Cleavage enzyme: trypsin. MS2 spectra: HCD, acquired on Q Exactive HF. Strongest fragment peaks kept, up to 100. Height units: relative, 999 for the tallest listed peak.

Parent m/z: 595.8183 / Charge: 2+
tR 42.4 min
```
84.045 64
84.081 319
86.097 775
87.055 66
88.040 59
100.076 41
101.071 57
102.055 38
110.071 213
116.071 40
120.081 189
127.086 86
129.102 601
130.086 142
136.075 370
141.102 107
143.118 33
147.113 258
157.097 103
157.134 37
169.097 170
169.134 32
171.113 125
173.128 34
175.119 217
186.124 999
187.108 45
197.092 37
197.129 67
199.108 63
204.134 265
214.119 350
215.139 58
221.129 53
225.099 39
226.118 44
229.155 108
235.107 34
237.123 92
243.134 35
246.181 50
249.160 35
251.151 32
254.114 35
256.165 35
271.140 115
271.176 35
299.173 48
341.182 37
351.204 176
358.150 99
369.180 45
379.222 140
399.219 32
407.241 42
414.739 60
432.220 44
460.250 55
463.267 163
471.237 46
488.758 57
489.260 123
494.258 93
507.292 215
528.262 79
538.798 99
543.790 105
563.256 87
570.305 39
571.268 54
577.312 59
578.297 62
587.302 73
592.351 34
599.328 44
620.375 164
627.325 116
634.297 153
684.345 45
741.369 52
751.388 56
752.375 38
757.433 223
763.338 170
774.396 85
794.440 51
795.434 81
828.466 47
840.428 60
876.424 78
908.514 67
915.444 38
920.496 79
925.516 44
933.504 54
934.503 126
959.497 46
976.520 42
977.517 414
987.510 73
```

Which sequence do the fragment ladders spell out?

The precursor, m/z 595.8183 with charge state 2+, has neutral mass 1189.622 Da.

y series | from C-terminus | start H2O + H+ (19.018):
y1 147.113: +128.095 = K
y2 204.134: +57.021 = G
y3 351.204: +147.070 = F
y? 507.292: +156.088 = a gap (could be R, or G + V, in either order)
y? 620.375: +113.083 = L/I
y? 757.433: +137.058 = H
y? 920.496: +163.063 = Y
y? 977.517: +57.021 = G
From the final y ion to the full peptide (MH+): 213.11 = a gap (could be G + R, or N + V, in either order)

b ladder, starting at 1.007 for a proton, read from the N-terminus:
b2 214.119: +213.112 = a gap (could be G + R, or N + V, in either order)
b3 271.140: +57.021 = G
b5 571.268: +300.128 = a gap (could be H + Y, or N + W, in either order)
b6 684.345: +113.077 = L/I
b7 741.369: +57.024 = G
b8 840.428: +99.059 = V
b9 987.510: +147.082 = F
Last b -> MH+ - H2O (whole peptide): 185.11 = a gap (could be G + K, in either order)

So far the sequence reads <213.112>GYHLGVFGK, with masses in place of the unread parts. Read L as L or I.

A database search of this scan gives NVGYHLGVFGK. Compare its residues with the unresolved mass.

NV weighs 213.111, for the gap of 213.112.
Calculated mass 1189.624 Da; observed 1189.622 Da.

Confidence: near certain
Fragment matches:
m/z 147.113: y1
m/z 204.134: y2
m/z 351.204: y3
m/z 507.292: y5
m/z 620.375: y6
m/z 757.433: y7
m/z 379.222: y7++
m/z 920.496: y8
m/z 977.517: y9
m/z 489.260: y9++
m/z 538.798: y10++
m/z 214.119: b2
m/z 271.140: b3
m/z 571.268: b5
m/z 684.345: b6
m/z 741.369: b7
m/z 840.428: b8
m/z 987.510: b9
m/z 494.258: b9++
m/z 129.102: y1-H2O
m/z 130.086: y1-NH3
m/z 187.108: y2-NH3
m/z 197.092: b2-NH3
m/z 254.114: b3-NH3
m/z 87.055: a1
m/z 186.124: a2
m/z 587.302: precursor-NH3++
m/z 143.118: internal LG-CO
m/z 157.097: internal VG
m/z 171.113: internal LG
m/z 251.151: internal HL
m/z 358.150: internal GYH
m/z 407.241: internal HLGV
m/z 471.237: internal GYHL
m/z 84.081: imm(K-NH3)
m/z 86.097: imm(L/I)
m/z 110.071: imm(H)
m/z 120.081: imm(F)
m/z 136.075: imm(Y)